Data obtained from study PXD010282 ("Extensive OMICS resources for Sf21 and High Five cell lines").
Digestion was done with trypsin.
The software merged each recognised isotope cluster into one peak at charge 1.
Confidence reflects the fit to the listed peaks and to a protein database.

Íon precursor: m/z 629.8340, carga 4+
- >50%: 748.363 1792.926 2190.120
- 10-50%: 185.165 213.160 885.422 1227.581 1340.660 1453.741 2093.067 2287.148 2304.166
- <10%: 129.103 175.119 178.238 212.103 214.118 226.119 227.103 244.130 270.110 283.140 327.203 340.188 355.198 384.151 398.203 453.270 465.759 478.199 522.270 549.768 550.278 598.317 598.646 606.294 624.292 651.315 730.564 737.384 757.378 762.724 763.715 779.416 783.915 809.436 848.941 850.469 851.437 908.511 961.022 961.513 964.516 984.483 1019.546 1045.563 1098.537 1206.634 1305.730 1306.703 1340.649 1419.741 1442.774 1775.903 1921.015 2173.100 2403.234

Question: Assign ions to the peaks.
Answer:
| m/z | ion |
|---|---|
| 175.119 | y1 |
| 185.165 | a2 |
| 212.103 | internal-NP |
| 213.160 | b2 |
| 214.118 | internal-VN |
| 226.119 | y3^2+ |
| 227.103 | internal-PE |
| 244.130 | internal-DK |
| 270.110 | internal-PGD |
| 327.203 | b3 |
| 340.188 | internal-PEI |
| 355.198 | internal-KPE |
| 384.151 | internal-NPGD |
| 398.203 | internal-PGDK |
| 453.270 | internal-PEIL |
| 522.270 | y4 |
| 549.768 | y9^2+ |
| 598.317 | y15^3+ |
| 598.646 | y15^3+ isotope |
| 651.315 | y5 |
| 748.363 | y6 |
| 783.915 | y13^2+ |
| 885.422 | y7 |
| 961.022 | y16^2+ |
| 984.483 | y8 |
| 1045.563 | b10-18 |
| 1098.537 | y9 |
| 1227.581 | y10 |
| 1340.660 | y11 |
| 1453.741 | y12 |
| 1775.903 | y15-17 |
| 1792.926 | y15 |
| 1921.015 | y16 |
| 2093.067 | y18 |
| 2173.100 | y19-17 |
| 2190.120 | y19 |
| 2287.148 | y20-17 |
| 2304.166 | y20 |
| 2403.234 | y21 |

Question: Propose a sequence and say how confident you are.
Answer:
- LVNPGDKPEILLENVHPEAFER | 99%